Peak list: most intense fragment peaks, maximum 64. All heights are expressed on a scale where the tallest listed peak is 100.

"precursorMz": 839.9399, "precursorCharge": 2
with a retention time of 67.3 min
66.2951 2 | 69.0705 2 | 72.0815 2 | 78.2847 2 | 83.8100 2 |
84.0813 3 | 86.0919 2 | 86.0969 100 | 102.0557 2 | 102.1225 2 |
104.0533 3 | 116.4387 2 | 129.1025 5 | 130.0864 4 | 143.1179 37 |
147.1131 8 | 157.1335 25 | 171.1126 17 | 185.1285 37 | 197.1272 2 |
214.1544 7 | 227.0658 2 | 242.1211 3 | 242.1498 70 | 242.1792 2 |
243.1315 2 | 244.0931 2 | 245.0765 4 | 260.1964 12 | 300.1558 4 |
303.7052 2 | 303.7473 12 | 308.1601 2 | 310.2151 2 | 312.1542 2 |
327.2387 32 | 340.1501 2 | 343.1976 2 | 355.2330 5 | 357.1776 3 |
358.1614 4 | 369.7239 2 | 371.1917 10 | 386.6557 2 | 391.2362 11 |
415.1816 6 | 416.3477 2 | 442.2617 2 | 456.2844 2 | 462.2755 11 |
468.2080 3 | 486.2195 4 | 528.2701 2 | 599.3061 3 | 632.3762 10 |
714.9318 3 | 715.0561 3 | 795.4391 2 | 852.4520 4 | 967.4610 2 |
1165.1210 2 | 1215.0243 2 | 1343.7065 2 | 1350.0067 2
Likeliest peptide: IAGIEDLDGYGLAMLK
Estimated probability: 0.99
Calculated monoisotopic mass: 1677.8648 Da | Error: +0.3 ppm | Explained intensity: 85% | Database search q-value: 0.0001 | Observed mass: 1677.865 Da | Order not fixed by the main ion series: I1-A2, E5-D6, L7-D8, G11-L12
Peak assignments: 84.0813 (immonium K-NH3), 86.0969 (immonium L/I), 102.0557 (immonium E), 104.0533 (immonium M), 129.1025 (y1-H2O), 130.0864 (y1-NH3), 143.1179 (internal GI-CO), 147.1131 (y1), 157.1335 (a2), 171.1126 (internal GI), 185.1285 (b2), 214.1544 (a3), 227.0658 (internal ED-H2O), 242.1498 (b3), 243.1315 (internal IE), 245.0765 (internal ED), 260.1964 (y2), 300.1558 (internal GIE), 327.2387 (a4), 340.1501 (internal IED-H2O), 355.2330 (b4), 358.1614 (internal IED), 371.1917 (internal AGIE), 391.2362 (y3), 415.1816 (internal GIED), 462.2755 (y4), 599.3061 (b6), 632.3762 (y6), 795.4391 (y7), 852.4520 (y8)

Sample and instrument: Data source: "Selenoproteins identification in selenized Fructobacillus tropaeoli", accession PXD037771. Species of origin: Fructobacillus tropaeoli. The study examines how the lactic acid bacterium Fructobacillus tropaeoli CRL 2034 makes selenoproteins. Cells were grown with 0 or 5 ppm selenium, and their cell-free extracts were separated by size-exclusion chromatography with selenium detection by ICP-MS. The main selenium peak was then digested and analysed by shotgun proteomics. Conditions of this sample: strain: CRL 2034; material: cell-free extract; medium: MRSf; time: 24 h growth; extract: size-exclusion chromatography selenium peak fraction, trypsin digest. Peptides were generated by digestion with trypsin. Spectra were acquired by HCD fragmentation; the instrument was Q Exactive HF.